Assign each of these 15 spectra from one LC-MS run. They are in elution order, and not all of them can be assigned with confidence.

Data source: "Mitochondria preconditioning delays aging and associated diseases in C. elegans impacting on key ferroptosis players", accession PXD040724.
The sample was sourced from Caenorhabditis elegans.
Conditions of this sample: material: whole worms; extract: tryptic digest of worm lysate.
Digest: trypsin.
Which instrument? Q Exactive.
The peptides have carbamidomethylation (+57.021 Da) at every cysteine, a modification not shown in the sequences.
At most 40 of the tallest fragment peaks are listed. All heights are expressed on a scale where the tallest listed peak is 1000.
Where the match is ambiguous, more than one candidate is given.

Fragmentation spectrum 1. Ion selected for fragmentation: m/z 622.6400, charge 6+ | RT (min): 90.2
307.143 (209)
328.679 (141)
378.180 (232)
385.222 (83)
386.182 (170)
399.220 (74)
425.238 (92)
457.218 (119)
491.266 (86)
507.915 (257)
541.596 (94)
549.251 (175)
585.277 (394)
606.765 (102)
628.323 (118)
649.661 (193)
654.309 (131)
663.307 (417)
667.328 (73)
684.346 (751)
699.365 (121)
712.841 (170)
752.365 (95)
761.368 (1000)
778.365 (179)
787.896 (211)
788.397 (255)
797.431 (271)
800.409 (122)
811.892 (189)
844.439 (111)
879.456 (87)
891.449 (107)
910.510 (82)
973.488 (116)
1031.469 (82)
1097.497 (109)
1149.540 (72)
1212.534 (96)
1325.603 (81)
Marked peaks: y13(2+) at 761.368; b6 at 684.346; y11(2+) at 663.307; b5 at 585.277; b7 at 797.431; y13(3+) at 507.915; b14(2+) M+1 at 788.397; y3 at 378.180; b14(2+) at 787.896; y2 at 307.143; y14(2+) at 811.892; y9(2+) at 549.251; y12(2+) at 712.841; b3 at 386.182; y7 at 800.409; y6 at 699.365; b4 at 457.218; y5 at 628.323; b18(2+) at 973.488; b15(2+) at 844.439; y9 at 1097.497; y10(2+) at 606.765; y10 at 1212.534; y13-H2O(2+) at 752.365; y14(3+) at 541.596; int PVLD at 425.238; y4 at 491.266; b8 at 910.510; y11 at 1325.603; b7(2+) at 399.220
Matches:
#1 TFHAQVIIMNHPGQISNGYTPVLDCHTAHIACK | near certain
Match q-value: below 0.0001; Organism: Caenorhabditis elegans; Observed mass: 3729.796 Da; Residues whose order the peaks leave open: T1-H3, M9-Q14, S16-G18, C25-H26, C32-K33

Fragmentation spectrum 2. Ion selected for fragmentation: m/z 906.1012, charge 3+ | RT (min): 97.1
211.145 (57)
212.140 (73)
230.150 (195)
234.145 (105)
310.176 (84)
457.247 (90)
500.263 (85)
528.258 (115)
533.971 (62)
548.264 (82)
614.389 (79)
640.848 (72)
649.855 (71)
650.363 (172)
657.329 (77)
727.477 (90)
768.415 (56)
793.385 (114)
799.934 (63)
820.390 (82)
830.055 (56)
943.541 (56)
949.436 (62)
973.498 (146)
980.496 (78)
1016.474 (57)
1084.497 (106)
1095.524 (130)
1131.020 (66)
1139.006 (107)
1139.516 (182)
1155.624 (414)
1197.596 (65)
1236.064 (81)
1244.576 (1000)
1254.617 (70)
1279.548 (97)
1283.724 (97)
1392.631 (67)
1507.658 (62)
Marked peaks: b2 at 230.150; y18(2+) M+1 at 1139.516; y18(2+) at 1139.006; y10 at 1279.548; y3 at 457.247; y2 at 310.176; y6 at 820.390; y5 at 657.329; b2-H2O at 212.140; y11 at 1392.631; y12 at 1507.658; y7 at 949.436; int PIWTRN at 768.415
Matches:
#1 TKPIWTRNPDDISNEEYAEFYK | very likely
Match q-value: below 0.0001; Organism: Caenorhabditis elegans; Observed mass: 2715.282 Da; Residues whose order the peaks leave open: T1-K2, P3-I4, W5-D10, S13-E15, A18-E19, Y21-K22
Looks chimeric with: VNAGWKPDTDIGPLISK, 2+, precursor 905.99. Ions: y2 at 234.145; b5 at 528.258; y6 at 614.389; y9 at 943.541; y11 at 1155.624; b11 at 1197.596; b12 at 1254.617; y12 at 1283.724

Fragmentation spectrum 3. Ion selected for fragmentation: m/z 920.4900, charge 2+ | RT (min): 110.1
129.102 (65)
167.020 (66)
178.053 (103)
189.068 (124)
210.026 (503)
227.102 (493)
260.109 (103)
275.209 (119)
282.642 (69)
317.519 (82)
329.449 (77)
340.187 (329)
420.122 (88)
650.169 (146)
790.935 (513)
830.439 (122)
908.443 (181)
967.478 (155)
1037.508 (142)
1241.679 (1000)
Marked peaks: y10 at 1241.679; y13(2+) at 790.935; int PE at 227.102; int PEL at 340.187; b2 at 189.068; y2 at 275.209; b3 at 260.109; y1-H2O at 129.102
Matches:
#1 GMAPELPEDLYHLVKK | very likely
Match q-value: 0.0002; Organism: Caenorhabditis elegans; Observed mass: 1838.965 Da; Residues whose order the peaks leave open: G1-M2, P4-L6, P7-V14

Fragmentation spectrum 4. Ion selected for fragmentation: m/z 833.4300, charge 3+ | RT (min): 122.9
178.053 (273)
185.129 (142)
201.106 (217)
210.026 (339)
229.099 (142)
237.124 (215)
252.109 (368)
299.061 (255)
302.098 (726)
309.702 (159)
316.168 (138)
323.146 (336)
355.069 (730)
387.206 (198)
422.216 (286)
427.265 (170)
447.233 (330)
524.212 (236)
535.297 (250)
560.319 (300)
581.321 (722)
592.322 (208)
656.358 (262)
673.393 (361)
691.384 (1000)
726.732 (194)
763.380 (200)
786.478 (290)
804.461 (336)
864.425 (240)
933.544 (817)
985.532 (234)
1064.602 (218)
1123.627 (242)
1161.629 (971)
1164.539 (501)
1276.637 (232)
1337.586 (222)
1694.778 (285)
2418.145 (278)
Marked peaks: b7 at 691.384; y10 at 1161.629; y8 at 933.544; y10(2+) at 581.321; b2 at 252.109; b3 at 323.146; b8 at 804.461; b4 at 422.216; y15 at 1694.778; b5 at 535.297; y9 at 1064.602; int PM-CO at 201.106; b6 at 592.322; int PM at 229.099
Matches:
#1 NHAVIGVLSDDTDPMVSVMKLEK | very likely
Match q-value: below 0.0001; Organism: Caenorhabditis elegans; Observed mass: 2497.268 Da; Residues whose order the peaks leave open: N1-H2, S9-D13, V16-K23

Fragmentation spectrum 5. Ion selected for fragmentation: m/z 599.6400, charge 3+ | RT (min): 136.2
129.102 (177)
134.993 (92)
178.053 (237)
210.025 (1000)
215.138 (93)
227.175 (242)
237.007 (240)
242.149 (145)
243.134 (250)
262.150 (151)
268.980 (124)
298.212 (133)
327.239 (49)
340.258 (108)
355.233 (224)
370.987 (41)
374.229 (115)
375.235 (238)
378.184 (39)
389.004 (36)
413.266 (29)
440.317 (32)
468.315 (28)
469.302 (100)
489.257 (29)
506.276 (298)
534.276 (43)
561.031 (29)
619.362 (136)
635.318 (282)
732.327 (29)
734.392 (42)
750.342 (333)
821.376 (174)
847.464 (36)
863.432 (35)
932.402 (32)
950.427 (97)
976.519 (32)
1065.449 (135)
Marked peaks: y6 at 750.342; y4 at 506.276; y5 at 635.318; y3 at 375.235; y7 at 821.376; y2 at 262.150; b5 at 619.362; y9 at 1065.449; y8 at 950.427; int MFV at 378.184; b7 at 847.464; y8-H2O at 932.402; b8 at 976.519; y6-H2O at 732.327
Matches:
#1 IKMFVLDEADEMLSR | very likely
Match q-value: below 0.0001; Organism: Caenorhabditis elegans; Observed mass: 1795.898 Da; Residues whose order the peaks leave open: I1-V5, S14-R15

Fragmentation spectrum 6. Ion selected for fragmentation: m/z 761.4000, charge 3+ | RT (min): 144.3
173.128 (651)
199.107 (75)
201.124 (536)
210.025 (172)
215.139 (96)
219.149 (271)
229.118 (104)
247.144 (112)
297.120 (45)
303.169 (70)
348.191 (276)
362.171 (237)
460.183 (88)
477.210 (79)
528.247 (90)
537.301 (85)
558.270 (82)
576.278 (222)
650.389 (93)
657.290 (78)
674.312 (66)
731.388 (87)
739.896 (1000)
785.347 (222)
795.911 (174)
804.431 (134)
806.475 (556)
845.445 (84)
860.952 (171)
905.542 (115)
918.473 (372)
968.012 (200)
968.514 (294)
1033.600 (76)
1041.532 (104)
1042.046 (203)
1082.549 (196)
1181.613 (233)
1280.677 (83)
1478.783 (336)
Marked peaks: y13(2+) at 739.896; a2 at 173.128; b2 at 201.124; y16(2+) at 918.473; y13 at 1478.783; y17(2+) M+1 at 968.514; b3 at 348.191; int FV-CO at 219.149; int FVD at 362.171; y10 at 1181.613; y17(2+) at 968.012; y9 at 1082.549; y14-NH3(2+) at 795.911; y15(2+) at 860.952; int FV at 247.144; int DL at 229.118; y18(2+) at 1041.532; y13-NH3(2+) at 731.388; y11 at 1280.677; int PT at 199.107
Matches:
#1 SIFVDLEPTVVDEIRTGTYK | very likely
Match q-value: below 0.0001; Observed mass: 2281.178 Da; Residues whose order the peaks leave open: S1-I2, L6-E7, P8-T9, D12-K20

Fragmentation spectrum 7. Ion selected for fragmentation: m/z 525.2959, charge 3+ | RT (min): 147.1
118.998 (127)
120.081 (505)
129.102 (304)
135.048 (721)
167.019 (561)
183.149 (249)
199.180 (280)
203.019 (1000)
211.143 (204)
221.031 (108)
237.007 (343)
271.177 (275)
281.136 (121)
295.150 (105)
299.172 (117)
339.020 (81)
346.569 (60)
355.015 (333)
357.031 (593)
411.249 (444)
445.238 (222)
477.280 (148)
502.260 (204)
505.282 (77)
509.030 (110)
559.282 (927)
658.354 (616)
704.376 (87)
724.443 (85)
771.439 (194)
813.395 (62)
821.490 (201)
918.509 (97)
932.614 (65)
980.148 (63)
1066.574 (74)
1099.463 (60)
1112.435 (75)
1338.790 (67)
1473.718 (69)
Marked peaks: y7 at 559.282; y8 at 658.354; immonium F at 120.081; y1-H2O at 129.102; a4 at 271.177; y5 at 445.238; y6 at 502.260; y9 at 771.439; b4 at 299.172; y10 at 918.509; int PIFF at 505.282
Matches:
#1 AAGVPIFFIVGGPGSGK | very likely
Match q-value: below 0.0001; Organism: Caenorhabditis elegans; Observed mass: 1572.866 Da; Residues whose order the peaks leave open: A1-V4, P5-F7, P13-K17

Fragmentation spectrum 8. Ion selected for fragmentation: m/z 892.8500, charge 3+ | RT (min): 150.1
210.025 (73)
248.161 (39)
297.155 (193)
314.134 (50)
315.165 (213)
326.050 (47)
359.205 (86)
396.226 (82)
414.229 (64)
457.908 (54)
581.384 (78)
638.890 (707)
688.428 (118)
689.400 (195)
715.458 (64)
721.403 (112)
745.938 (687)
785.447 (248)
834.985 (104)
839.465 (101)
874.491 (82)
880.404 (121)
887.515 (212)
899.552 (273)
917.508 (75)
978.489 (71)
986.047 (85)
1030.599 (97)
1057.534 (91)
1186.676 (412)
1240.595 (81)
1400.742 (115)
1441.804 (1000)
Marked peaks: b11(2+) at 638.890; b13(2+) at 745.938; y11 at 1186.676; b12(2+) at 688.428; b16(2+) at 874.491; b10(2+) at 581.384; y6 at 715.458
Matches:
#1 LRRPLVIIAEDVDGEALTTLVLNR | very likely
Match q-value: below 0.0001; Observed mass: 2675.528 Da; Residues whose order the peaks leave open: L1-E10, G14-A16, L17-T18, T19-R24

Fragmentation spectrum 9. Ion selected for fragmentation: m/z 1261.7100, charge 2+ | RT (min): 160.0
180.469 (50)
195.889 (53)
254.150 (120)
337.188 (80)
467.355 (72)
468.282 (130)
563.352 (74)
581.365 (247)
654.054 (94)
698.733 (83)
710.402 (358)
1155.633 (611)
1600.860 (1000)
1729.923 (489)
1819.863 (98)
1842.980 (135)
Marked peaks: y17 at 1600.860; y24(2+) at 1155.633; y18 at 1729.923; int PGVTLI at 581.365; y19 at 1842.980; int PGVTL at 468.282; int VPG at 254.150
Matches:
#1 LVPGVTLIEPTSGNTGIGLSLASAVR | toss-up
Observed mass: 2521.405 Da

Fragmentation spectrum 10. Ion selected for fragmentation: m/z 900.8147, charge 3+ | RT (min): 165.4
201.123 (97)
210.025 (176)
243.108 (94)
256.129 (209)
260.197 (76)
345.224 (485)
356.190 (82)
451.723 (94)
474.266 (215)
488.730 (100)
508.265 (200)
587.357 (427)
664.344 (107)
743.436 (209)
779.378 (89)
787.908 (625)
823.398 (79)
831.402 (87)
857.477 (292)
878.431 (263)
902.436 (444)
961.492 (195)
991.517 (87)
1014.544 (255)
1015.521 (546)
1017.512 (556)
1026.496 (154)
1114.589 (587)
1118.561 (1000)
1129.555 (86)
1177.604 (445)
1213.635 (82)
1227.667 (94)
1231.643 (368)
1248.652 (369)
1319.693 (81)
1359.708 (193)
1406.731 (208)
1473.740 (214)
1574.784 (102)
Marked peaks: y10 at 1118.561; b11 at 1114.589; y9 at 1017.512; b10 at 1015.521; y3 at 345.224; b9 at 902.436; y11 at 1231.643; y8 at 857.477; y4 at 474.266; y13 at 1473.740; y7 at 743.436; b10(2+) at 508.265; y12 at 1359.708; int NQ at 243.108; b9(2+) at 451.723; b12 at 1227.667; b8 at 831.402; y11-H2O at 1213.635; int LNQ at 356.190
Matches:
#1 KQSGMIDAALVLNQLTCNGVLEGIR | near certain
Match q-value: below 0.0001; Observed mass: 2699.422 Da; Residues whose order the peaks leave open: K1-A8, G19-L21, G23-R25

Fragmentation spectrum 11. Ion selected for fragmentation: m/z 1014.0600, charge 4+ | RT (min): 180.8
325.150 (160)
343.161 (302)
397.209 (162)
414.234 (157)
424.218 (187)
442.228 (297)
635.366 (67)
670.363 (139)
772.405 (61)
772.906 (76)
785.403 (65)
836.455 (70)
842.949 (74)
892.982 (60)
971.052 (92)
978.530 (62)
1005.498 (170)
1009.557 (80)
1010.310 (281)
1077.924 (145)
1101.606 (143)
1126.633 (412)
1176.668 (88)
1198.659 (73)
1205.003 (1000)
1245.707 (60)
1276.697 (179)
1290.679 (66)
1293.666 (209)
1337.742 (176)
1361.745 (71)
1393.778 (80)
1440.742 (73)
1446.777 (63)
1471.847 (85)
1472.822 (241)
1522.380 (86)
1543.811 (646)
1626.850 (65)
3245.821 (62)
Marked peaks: y15 at 1543.811; y22(2+) at 1126.633; b3 at 343.161; b4 at 442.228; b4-H2O at 424.218; y9 at 1005.498; b3-H2O at 325.150; a4 at 414.234; y19(2+) at 971.052; y29(2+) at 1471.847; y27(2+) at 1393.778; parent-H2O(4+) at 1009.557; y15(2+) M+1 at 772.906; b17-H2O(2+) at 842.949; y16(2+) at 836.455; y12 at 1290.679; y7-H2O at 785.403; y14 at 1446.777; y15(2+) at 772.405; y17(2+) at 892.982
Matches:
#1 QVDVPTLAGMVGVLANHVPTIGVLKPGVVSVTTNEGTVQR | very likely
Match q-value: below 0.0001; Organism: Caenorhabditis elegans; Observed mass: 4052.211 Da; Residues whose order the peaks leave open: Q1-D3, P5-V11, G12-V13, L14-V18, P19-I21, G22-V23, G27-V28, V29-V31, T32-R40

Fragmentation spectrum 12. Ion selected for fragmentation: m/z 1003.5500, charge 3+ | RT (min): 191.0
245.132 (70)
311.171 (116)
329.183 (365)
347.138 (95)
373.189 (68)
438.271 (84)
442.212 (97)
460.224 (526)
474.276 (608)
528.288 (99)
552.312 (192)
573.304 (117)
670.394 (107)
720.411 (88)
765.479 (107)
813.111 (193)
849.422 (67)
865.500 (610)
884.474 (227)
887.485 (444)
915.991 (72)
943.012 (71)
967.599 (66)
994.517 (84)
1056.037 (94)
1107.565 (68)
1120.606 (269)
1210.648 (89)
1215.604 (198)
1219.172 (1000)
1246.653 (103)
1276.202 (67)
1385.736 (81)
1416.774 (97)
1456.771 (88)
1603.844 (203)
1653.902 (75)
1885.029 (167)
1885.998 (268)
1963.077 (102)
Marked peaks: b8-NH3 at 865.500; y4 at 474.276; b4 at 460.224; b3 at 329.183; y20(2+) at 1120.606; y14 at 1603.844; int PVIQN at 552.312; y17 at 1885.029; b5 at 573.304; b3-H2O at 311.171; y6 at 670.394; b4-H2O at 442.212; int SQM at 347.138; y13 at 1456.771; int PVIQ at 438.271; y12 at 1385.736; y17(2+) at 943.012; int ML at 245.132; int QML at 373.189; b10-NH3 at 1107.565
Matches:
#1 LSQMLPVIQNPALFAGLHFFNPVPVMK | very likely
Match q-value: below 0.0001; Organism: Caenorhabditis elegans; Observed mass: 3007.628 Da; Residues whose order the peaks leave open: L1-Q3, P6-V7, I8-N10, P11-L13, G16-N21, P22-V23, P24-K27

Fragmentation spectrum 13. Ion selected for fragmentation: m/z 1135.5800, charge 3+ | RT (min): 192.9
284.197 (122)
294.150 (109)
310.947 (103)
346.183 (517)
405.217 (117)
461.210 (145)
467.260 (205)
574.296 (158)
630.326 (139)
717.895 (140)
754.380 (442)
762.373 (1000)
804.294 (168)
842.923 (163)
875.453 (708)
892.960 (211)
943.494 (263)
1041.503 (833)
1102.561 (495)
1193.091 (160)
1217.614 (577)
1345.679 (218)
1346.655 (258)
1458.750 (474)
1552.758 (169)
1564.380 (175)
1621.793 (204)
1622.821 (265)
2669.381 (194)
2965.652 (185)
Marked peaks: y7 at 762.373; b9 at 1041.503; y8 at 875.453; y11 at 1217.614; y3 at 346.183; y13 at 1458.750; b13(2+) at 754.380; y12 at 1345.679; int PQLQ at 467.260; y14 at 1621.793; y5 at 574.296; y4 at 461.210; int PQLQY at 630.326
Matches:
#1 IHPMAFMNVPQLQYLYLQDNIISTLDGNR | very likely
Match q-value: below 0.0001; Organism: Caenorhabditis elegans; Observed mass: 3403.718 Da; Residues whose order the peaks leave open: I1-V9, P10-Q13, Y14-L15, D19-I21, S23-T24, G27-R29

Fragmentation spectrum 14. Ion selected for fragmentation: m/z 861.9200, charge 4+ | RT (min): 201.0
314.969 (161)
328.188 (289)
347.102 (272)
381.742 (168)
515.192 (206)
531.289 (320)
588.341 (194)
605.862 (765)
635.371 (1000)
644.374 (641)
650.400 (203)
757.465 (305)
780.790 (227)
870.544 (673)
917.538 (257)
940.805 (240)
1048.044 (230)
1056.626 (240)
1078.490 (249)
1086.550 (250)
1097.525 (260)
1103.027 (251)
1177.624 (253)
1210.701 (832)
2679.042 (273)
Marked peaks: y11 at 1210.701; y11(2+) at 605.862; y7 at 870.544; y5 at 644.374; y4 at 531.289; y6 at 757.465; b3 at 328.188; int CAD at 347.102; y9 at 1056.626; y20(2+) at 1048.044; b5 at 588.341
Matches:
#1 DVLFLDDCVGSEVEAACADPAPGSVILLENLR | very likely
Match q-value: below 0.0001; Organism: Caenorhabditis elegans; Observed mass: 3443.651 Da; Residues whose order the peaks leave open: D1-L3, F4-L5, D6-E12, V13-A21, P22-G23, S24-V25, E29-R32

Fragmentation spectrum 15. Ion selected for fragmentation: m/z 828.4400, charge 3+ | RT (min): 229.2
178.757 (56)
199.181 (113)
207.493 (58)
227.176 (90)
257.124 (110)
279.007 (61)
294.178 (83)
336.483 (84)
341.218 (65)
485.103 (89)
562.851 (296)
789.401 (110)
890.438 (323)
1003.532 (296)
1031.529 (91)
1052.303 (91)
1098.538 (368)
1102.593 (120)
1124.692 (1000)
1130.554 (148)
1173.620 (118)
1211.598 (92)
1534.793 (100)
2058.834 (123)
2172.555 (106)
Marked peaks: b10 at 1098.538; y7 at 890.438; y8 at 1003.532; y9 at 1102.593; y10 at 1173.620; a2 at 199.181; y6 at 789.401; b11 at 1211.598; b2 at 227.176; y2 at 294.178; b3 at 341.218
Matches:
#1 IINPDSISEELVAVLTNAFYFK | very likely
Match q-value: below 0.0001; Organism: Caenorhabditis elegans; Observed mass: 2482.298 Da; Residues whose order the peaks leave open: P4-E10, N17-Y20, F21-K22